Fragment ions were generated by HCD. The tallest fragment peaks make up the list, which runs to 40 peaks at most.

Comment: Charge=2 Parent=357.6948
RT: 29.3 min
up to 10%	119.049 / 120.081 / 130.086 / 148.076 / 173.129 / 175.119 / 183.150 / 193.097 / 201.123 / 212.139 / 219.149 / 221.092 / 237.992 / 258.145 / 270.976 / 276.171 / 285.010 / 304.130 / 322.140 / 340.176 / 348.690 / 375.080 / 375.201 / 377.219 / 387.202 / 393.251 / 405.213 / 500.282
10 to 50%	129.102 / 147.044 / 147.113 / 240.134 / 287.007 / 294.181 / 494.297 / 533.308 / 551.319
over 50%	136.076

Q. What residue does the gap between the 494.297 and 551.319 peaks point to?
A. Taking the difference yields 57.022, in agreement with glycine (G), residue mass 57.021.

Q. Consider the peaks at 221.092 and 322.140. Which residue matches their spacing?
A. Here the gap is 101.048, a match for threonine (T) with its residue mass of 101.048.

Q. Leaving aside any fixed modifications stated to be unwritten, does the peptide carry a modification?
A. No, nothing to report.

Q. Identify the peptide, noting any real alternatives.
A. YGTVFK [99%]

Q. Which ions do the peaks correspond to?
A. 120.08 (immonium F), 129.10 (y1-H2O), 130.09 (y1-NH3), 136.08 (immonium Y), 147.11 (y1), 173.13 (int(TV-CO)), 193.10 (a2), 201.12 (int(TV)), 221.09 (b2), 240.13 (int(GTV-H2O)), 258.15 (int(GTV)), 276.17 (y2-H2O), 294.18 (y2), 304.13 (b3-H2O), 322.14 (b3), 348.69 (precursor-H2O++), 393.25 (y3), 405.21 (int(GTVF)), 494.30 (y4), 533.31 (y5-H2O), 551.32 (y5)

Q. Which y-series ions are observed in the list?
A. y1, y2, y3, y4 and y5.

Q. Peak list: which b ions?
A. b2 and b3.

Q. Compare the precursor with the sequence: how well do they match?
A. We calculate m/z 357.6947, so the error is +0.3 ppm.